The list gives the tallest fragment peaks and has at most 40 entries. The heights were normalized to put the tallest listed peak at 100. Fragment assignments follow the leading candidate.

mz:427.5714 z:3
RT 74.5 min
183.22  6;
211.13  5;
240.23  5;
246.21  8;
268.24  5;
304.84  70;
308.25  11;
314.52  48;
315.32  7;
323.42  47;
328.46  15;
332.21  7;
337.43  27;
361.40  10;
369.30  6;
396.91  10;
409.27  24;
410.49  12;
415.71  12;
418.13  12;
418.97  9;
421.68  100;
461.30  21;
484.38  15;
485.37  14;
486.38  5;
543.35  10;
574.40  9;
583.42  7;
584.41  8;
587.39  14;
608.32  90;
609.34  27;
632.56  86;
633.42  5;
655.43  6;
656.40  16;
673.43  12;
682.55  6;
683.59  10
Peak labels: y3 332.21 | y4 461.30 | y5 608.32 | y5^2+ 304.84 | y6^2+ 361.40 | b6 673.43 | b6^2+ 337.43 | b2-17 240.23 | b6-18 655.43 | parent-18^3+ 421.68 | y5 13C 609.34
Ranked matches: {"QKVFGIFENAK": "high, 90%"}
Precursor mass error: -0.1 ppm | Intensity explained: 46% | Observed mass: 1279.692 Da

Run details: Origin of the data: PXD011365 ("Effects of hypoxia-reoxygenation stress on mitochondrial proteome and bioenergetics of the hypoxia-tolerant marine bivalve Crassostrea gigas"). Sampled organism(s): Magallana gigas. Sample details: material: gill mitochondria; extract: phosphoprotein-enriched mitochondrial proteins. Enzymatic digestion was performed using trypsin. These are CID spectra. Fragment masses are of low resolution, good to about 0.5 m/z.